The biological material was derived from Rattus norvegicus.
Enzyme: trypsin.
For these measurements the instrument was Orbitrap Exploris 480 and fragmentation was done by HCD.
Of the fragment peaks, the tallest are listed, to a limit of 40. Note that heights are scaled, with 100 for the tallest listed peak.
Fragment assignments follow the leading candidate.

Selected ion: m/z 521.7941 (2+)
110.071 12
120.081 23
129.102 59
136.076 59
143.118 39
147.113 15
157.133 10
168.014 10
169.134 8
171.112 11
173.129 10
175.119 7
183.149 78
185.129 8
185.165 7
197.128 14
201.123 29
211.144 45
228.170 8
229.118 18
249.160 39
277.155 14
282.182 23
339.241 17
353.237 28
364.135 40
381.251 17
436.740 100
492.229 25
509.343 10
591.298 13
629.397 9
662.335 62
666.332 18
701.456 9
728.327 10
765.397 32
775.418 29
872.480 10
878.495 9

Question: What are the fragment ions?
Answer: 436.740: y8²⁺ | 662.335: y6 | 364.135: y3 | 143.118: a2 | 775.418: y7 | 492.229: y4 | 282.182: internal-PLA | 381.251: b4 | 591.298: y5 | 171.112: b2 | 509.343: internal-PLAVK | 168.014: y1 | 872.480: y8

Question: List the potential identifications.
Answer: GLPLAVKPVC[Methylthio] (confidence 99%)

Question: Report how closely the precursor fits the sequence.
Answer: Referenced to the computed m/z of 521.7930, the error is +2.1 ppm.